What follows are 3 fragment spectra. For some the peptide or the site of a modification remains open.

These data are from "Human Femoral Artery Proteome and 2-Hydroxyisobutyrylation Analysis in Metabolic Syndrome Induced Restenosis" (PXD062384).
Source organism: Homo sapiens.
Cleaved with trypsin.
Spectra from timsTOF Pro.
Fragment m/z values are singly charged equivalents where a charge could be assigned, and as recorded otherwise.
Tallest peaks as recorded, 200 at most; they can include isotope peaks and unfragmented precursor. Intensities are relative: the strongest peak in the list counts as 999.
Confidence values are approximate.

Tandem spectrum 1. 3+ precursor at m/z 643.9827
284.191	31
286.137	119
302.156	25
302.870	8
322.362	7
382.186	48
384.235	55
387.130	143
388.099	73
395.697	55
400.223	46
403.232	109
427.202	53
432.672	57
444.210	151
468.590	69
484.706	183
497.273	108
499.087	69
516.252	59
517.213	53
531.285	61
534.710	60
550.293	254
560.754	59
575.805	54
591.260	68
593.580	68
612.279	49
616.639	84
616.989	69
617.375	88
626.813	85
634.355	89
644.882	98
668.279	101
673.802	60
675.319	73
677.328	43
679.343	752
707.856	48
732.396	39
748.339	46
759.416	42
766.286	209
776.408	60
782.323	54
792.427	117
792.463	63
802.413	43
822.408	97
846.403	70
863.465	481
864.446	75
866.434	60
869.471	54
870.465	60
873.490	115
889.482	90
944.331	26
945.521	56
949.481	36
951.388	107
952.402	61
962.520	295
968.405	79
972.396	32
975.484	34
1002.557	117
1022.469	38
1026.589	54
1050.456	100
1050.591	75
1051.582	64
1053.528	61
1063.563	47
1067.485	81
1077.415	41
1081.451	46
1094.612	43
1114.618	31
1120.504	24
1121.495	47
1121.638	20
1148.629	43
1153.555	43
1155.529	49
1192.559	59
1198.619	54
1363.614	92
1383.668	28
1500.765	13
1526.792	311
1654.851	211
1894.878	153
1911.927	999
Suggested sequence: QM(+15.99)QLENVSVALEFLDR plus a sodium ion in place of a proton (+21.982 Da), site not determined
Reliability: probable, 90%
Precursor neutral mass: 1928.926 Da
Peaks accounted for: y5+ at 679.343, y7+ at 863.465, y13+ at 1526.792, y8+ at 962.520, y4+ at 550.293, y14+ at 1654.851, b3-NH3+ at 387.130, y6+ at 792.427, y3+ at 403.232, b8-NH3+ at 951.388, b5+ at 668.279, b9-NH3+ at 1050.456, b12-NH3+ at 1363.614, b9+ at 1067.485, b8+ at 968.405, y8-NH3+ at 945.521, b6+ at 782.323, b10-NH3+ at 1121.495, internal NVSV at 400.223, y10+ at 1148.629, b10-H2O+ at 1120.504

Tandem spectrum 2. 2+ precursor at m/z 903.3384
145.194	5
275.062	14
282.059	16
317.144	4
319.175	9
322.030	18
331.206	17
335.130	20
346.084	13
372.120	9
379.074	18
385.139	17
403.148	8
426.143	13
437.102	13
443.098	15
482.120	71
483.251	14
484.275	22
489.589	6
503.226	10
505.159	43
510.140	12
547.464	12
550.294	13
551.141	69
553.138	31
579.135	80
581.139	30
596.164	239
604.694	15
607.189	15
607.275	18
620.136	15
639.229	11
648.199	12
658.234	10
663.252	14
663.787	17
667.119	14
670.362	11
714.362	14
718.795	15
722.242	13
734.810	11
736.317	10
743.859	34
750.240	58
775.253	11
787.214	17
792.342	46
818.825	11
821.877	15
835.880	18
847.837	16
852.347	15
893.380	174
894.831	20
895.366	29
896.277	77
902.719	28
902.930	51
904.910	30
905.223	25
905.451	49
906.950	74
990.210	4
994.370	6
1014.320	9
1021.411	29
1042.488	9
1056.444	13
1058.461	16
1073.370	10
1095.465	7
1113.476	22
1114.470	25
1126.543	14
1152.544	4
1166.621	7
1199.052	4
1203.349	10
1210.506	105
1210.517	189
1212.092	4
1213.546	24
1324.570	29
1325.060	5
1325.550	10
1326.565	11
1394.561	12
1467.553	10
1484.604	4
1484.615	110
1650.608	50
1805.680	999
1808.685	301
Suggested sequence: C(+119.00)VC(+57.02)NPGYTGEDC(+57.02)GVR
Reliability: probable, 85%
Not ruled out: something else (unlikely, 15%)
Formula: C69H108N22O27S4
Explained intensity: 56%
Organism: Homo sapiens
Precursor neutral mass: 1804.662 Da
Peaks accounted for: precursor+ at 1805.680, b4+ at 596.164, y11+ at 1210.517, y8+ at 893.380, y13+ at 1484.615, b4-NH3+ at 579.135, b7-NH3+ at 896.277, b3+ at 482.120, b6+ at 750.240, y7+ at 792.342, y12+ at 1324.570, y10+ isotope at 1114.470, y10+ at 1113.476, precursor-NH3++ at 894.831, y3+ at 331.206, a6+ at 722.242, y9+ at 1056.444, y13-NH3+ at 1467.553, internal TGED at 403.148, y10-H2O+ at 1095.465

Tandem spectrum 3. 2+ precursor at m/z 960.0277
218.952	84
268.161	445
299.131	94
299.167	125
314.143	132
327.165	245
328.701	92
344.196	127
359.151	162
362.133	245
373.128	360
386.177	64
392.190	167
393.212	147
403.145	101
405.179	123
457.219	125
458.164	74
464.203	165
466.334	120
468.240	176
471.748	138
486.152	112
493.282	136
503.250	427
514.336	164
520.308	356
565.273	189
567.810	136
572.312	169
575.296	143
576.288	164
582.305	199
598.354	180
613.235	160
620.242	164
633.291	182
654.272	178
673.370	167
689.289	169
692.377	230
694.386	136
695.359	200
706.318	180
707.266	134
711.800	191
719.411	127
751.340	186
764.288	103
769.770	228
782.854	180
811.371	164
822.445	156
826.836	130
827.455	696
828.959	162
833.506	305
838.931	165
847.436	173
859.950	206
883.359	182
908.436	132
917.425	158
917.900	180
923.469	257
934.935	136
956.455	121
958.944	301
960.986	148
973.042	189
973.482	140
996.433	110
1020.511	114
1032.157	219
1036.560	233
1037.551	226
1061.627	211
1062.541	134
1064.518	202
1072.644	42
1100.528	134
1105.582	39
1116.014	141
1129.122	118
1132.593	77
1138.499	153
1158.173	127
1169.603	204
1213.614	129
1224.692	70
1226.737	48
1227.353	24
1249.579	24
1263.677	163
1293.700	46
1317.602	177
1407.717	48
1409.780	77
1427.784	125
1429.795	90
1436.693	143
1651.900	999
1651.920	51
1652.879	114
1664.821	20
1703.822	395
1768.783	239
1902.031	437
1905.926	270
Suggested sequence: (+26.02)-LQPQTTYDITVLPIYK
Reliability: possible, 40%
Not ruled out: something else (possible, 60%)
Precursor neutral mass: 1918.041 Da
Peaks accounted for: y14+ at 1651.900, b2+ at 268.161, y4+ at 520.308, y7+ at 833.506, y9+ at 1061.627, b10-H2O+ at 1169.603, b6+ at 695.359, b8+ at 973.482, b4+ at 493.282, b8-NH3+ at 956.455, y12-NH3+ at 1409.780, y10+ at 1224.692